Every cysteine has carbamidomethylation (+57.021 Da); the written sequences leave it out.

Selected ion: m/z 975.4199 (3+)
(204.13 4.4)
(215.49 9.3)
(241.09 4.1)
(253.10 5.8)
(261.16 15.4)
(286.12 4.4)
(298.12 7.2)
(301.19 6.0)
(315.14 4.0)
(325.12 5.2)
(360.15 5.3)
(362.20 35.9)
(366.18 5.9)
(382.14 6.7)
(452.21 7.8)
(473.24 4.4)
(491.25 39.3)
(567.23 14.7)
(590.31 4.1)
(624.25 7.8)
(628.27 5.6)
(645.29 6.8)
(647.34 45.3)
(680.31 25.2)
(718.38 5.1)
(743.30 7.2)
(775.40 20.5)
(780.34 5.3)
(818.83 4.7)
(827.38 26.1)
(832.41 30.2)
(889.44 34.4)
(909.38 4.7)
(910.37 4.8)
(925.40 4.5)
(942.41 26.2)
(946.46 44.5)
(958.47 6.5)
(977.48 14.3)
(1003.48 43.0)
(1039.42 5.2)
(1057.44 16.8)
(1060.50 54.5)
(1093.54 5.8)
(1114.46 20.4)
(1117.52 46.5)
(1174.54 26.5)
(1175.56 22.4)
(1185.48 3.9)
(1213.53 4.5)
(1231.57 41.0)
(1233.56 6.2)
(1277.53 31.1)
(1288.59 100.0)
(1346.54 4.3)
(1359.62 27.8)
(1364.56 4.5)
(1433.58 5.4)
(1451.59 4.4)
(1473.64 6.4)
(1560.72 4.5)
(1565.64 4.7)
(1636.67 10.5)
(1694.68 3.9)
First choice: WQHDLFDN[Deamidated]GYSSNAGGGGGGGGGGAGVETGGK, 99%
Explained intensity: 85%
Cleavages seen: 29 of 31
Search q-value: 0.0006
Protein: THO complex subunit 4 (alyref, A7MBY2)
Taxon: Danio rerio
Observed mass: 2923.238 Da
Order not fixed by the main ion series: W1-Q2, G31-K32
Peak annotations:
(204.13 4.4) "y2"
(215.49 9.3) "?"
(241.09 4.1) "?"
(253.10 5.8) "HD internal"
(261.16 15.4) "y3"
(286.12 4.4) "?"
(298.12 7.2) "b2-NH3"
(301.19 6.0) "?"
(315.14 4.0) "b2"
(325.12 5.2) "?"
(360.15 5.3) "SSNA internal"
(362.20 35.9) "y4"
(366.18 5.9) "HDL internal"
(382.14 6.7) "?"
(452.21 7.8) "b3"
(473.24 4.4) "y5-H2O"
(491.25 39.3) "y5"
(567.23 14.7) "b4"
(590.31 4.1) "y6"
(624.25 7.8) "?"
(628.27 5.6) "?"
(645.29 6.8) "?"
(647.34 45.3) "y7"
(680.31 25.2) "b5"
(718.38 5.1) "y8"
(743.30 7.2) "?"
(775.40 20.5) "y9"
(780.34 5.3) "?"
(818.83 4.7) "b14²⁺"
(827.38 26.1) "b6"
(832.41 30.2) "y10"
(889.44 34.4) "y11"
(909.38 4.7) "?"
(910.37 4.8) "?"
(925.40 4.5) "b7-NH3"
(942.41 26.2) "b7"
(946.46 44.5) "y12"
(958.47 6.5) "?"
(977.48 14.3) "?"
(1003.48 43.0) "y13"
(1039.42 5.2) "b8-H2O"
(1057.44 16.8) "b8"
(1060.50 54.5) "y14"
(1093.54 5.8) "?"
(1114.46 20.4) "b9"
(1117.52 46.5) "y15"
(1174.54 26.5) "y16"
(1175.56 22.4) "?"
(1185.48 3.9) "?"
(1213.53 4.5) "?"
(1231.57 41.0) "y17"
(1233.56 6.2) "?"
(1277.53 31.1) "b10"
(1288.59 100.0) "y18"
(1346.54 4.3) "b11-H2O"
(1359.62 27.8) "y19"
(1364.56 4.5) "b11"
(1433.58 5.4) "b12-H2O"
(1451.59 4.4) "b12"
(1473.64 6.4) "?"
(1560.72 4.5) "y21"
(1565.64 4.7) "b13"
(1636.67 10.5) "b14"
(1694.68 3.9) "?"

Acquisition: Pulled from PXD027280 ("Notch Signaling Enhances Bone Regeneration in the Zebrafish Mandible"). Source organism: Danio rerio. Experimental condition: material: regenerating mandible tissue. The peptides come from proteins digested with trypsin. For these measurements the instrument was Q Exactive HF. Where isotope peaks gave a fragment's charge, it was converted to its singly charged m/z.